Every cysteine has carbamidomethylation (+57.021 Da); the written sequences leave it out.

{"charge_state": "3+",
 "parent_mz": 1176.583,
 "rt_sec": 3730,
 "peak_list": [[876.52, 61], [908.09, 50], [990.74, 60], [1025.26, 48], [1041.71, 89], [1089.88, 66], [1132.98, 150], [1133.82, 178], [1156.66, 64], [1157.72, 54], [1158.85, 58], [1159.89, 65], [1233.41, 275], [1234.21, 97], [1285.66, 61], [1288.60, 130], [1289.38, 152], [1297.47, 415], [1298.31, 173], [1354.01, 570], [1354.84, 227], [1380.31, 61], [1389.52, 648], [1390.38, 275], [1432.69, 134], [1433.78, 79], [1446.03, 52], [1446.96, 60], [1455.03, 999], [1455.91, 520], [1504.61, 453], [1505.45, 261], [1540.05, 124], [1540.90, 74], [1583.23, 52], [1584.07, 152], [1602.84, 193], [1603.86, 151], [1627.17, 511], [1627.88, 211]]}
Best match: not identified

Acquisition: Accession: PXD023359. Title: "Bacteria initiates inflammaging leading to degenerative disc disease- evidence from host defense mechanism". Sample from Homo sapiens. Sample details: clinical group: herniated disc. Digestion protease: trypsin. MS/MS on LTQ Orbitrap Velos, fragmentation by CID. Fragment tolerance: 0.5 m/z.